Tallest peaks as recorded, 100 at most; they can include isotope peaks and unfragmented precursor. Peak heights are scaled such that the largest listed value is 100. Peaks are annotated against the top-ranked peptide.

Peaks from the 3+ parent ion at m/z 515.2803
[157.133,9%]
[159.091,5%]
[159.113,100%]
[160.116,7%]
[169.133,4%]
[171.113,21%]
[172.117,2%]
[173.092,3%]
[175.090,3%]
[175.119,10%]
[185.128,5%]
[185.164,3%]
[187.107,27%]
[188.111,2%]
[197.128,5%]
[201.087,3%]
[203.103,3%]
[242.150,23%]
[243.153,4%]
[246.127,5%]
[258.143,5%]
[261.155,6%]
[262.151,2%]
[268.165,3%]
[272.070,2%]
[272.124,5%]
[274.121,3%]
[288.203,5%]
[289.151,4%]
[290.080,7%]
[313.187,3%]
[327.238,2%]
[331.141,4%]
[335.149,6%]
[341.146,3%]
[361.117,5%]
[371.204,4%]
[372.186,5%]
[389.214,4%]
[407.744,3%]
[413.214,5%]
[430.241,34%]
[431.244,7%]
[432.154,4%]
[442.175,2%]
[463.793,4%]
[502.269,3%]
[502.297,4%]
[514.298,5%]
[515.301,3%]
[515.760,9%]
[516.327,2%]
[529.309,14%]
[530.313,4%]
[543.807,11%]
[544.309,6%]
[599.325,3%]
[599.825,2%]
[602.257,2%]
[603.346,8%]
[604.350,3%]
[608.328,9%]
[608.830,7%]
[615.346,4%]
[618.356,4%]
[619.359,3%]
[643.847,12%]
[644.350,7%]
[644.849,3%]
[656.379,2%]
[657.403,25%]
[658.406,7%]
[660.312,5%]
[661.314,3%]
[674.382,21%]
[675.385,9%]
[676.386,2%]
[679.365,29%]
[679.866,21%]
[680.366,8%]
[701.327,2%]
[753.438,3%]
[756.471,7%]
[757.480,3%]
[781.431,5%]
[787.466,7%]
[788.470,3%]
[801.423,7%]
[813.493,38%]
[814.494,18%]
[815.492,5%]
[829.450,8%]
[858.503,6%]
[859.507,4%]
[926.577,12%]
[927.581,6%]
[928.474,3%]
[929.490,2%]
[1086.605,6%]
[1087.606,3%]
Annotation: 175.119 [y1]; 262.151 [y2]; 430.241 [y4]; 529.309 [y5]; 657.403 [y6]; 756.471 [y7]; 813.493 [y8]; 926.577 [y9]; 463.793 [y9 2+]; 1086.605 [y10]; 543.807 [y10 2+]; 608.328 [y11 2+]; 643.847 [y12 2+]; 679.365 [y13 2+]; 187.107 [b2]; 258.143 [b3]; 413.214 [y4-NH3]; 599.325 [y11-H2O 2+]; 159.113 [a2]; 169.133 [int. VP-CO]; 173.092 [int. AE-CO]; 197.128 [int. VP]; 201.087 [int. AE]; 246.127 [int. C(cam)L-CO]; 268.165 [int. VPA]; 272.070 [int. EC(cam)-H2O]; 272.124 [int. AAE]; 274.121 [int. C(cam)L]; 290.080 [int. EC(cam)]; 327.238 [int. VKV]; 331.141 [int. C(cam)LG]; 361.117 [int. AEC(cam)]; 432.154 [int. AAEC(cam)]; 160.116 [a2 isotope]; 188.111 [b2 isotope]; 431.244 [y4 isotope]; 530.313 [y5 isotope]; 544.309 [y10 2+ isotope]; 599.825 [y11-H2O 2+ isotope]; 608.830 [y11 2+ isotope]; 644.350 [y12 2+ isotope]; 644.849 [y12 2+ 2nd isotope]; 658.406 [y6 isotope]; 679.866 [y13 2+ isotope]; 680.366 [y13 2+ 2nd isotope]; 757.480 [y7 isotope]; 814.494 [y8 isotope]; 815.492 [y8 2nd isotope]; 927.581 [y9 isotope]; 1087.606 [y10 isotope]
Proposed peptide: SVAAEC(cam)LGVKVPASR (99%)
Calculated monoisotopic mass: 1542.8188 Da
Precursor mass error: +0.2 ppm
Explained intensity: 67%
Bond coverage: 12 of 14
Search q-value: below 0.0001
Likely also present: GLAIATIQNK, 2+, precursor 514.81. Ions: 171.113 [b2]; 242.150 [b3]; 261.155 [y2]; 389.214 [y3]; 502.297 [y4]; 603.346 [y5]; 674.382 [y6]; 787.466 [y7]; 858.503 [y8]

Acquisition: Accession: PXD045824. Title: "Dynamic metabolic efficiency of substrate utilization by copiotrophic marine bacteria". Species listed for the study: Alteromonas macleodii and Ruegeria pomeroyi DSS-3. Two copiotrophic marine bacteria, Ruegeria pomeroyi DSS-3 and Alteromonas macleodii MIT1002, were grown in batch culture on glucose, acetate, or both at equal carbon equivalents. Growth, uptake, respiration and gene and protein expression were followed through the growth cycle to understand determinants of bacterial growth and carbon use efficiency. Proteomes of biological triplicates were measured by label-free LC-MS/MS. The sample: strain: DSS-3; material: cells; medium: acetate. Digest: trypsin. Instrument of acquisition: Orbitrap Fusion.